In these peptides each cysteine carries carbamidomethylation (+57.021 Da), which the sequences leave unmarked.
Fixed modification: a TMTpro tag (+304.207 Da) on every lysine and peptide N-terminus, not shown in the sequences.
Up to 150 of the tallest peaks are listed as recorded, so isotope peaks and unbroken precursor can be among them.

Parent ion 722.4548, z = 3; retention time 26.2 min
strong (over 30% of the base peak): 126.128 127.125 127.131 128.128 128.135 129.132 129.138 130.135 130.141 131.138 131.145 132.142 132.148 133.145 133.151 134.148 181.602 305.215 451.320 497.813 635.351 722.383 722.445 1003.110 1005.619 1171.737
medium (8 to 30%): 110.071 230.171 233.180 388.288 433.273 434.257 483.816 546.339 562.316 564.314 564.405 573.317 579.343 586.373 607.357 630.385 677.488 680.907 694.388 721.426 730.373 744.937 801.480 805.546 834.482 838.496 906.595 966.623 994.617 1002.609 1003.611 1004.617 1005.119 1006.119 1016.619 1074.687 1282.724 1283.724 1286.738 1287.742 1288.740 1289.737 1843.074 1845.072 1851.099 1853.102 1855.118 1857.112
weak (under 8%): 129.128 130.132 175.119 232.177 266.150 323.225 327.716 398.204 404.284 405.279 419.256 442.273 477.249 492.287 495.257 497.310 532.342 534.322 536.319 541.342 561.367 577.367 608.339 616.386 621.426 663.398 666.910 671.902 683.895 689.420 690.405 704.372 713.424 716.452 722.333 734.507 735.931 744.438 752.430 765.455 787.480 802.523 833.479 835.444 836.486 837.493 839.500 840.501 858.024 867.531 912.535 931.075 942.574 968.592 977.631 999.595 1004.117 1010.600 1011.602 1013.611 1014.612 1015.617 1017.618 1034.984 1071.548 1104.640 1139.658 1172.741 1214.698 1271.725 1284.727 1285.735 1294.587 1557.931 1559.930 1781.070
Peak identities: 451.32 is y1 +K, 564.41 is y2 +L, 677.49 is y3 +L, 805.55 is y4 +Q, 906.60 is y5 +T, 977.63 is y6 +A, 1074.69 is y7 +P, 1171.74 is y8 +P, 586.37 is y8++, 802.52 is y9++ +K, 434.26 is b1 +E, 562.32 is b2 +Q, 994.62 is b3 +K, 497.81 is b3++, 546.34 is b4++ +P, 630.39 is b6++ +PA, 680.91 is b7++ +T, 744.94 is b8++ +Q, 801.48 is b9++ +L, 858.02 is b10++ +L, 577.37 is y8-H2O++, 671.90 is b7-H2O++, 735.93 is b8-H2O++, 534.32 is a2, 966.62 is a3, 716.45 is precursor-H2O+++, 266.15 is internal-PPA, 398.20 is internal-PATQ, 495.26 is internal-PPATQ, 608.34 is internal-PPATQL, 305.22 is intact tag, 126.13 is reporter ion, 127.13 is reporter ion, 127.13 is reporter ion, 128.13 is reporter ion, 128.14 is reporter ion, 129.13 is reporter ion, 129.13 is reporter ion, 129.14 is reporter ion, 130.13 is reporter ion, 130.14 is reporter ion, 130.14 is reporter ion, 131.14 is reporter ion, 131.15 is reporter ion, 132.14 is reporter ion, 132.15 is reporter ion, 133.15 is reporter ion, 133.15 is reporter ion, 134.15 is reporter ion, 1172.74 is y8 M+1
Ranking:
1. EQKPPATQLLK [99%]
Error: +1.1 ppm
Cleavages seen: 10 of 10
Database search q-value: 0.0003
Organism: Mus musculus
Precursor neutral mass: 2164.343 Da

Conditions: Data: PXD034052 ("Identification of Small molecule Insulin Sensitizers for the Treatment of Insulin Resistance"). Organism(s): Mus musculus. Conditions of this sample: multiplex: pooled TMTpro-16plex channels of mixed experimental conditions. Proteolysis: trypsin. Precursors were fragmented using HCD; instrument: Orbitrap Eclipse.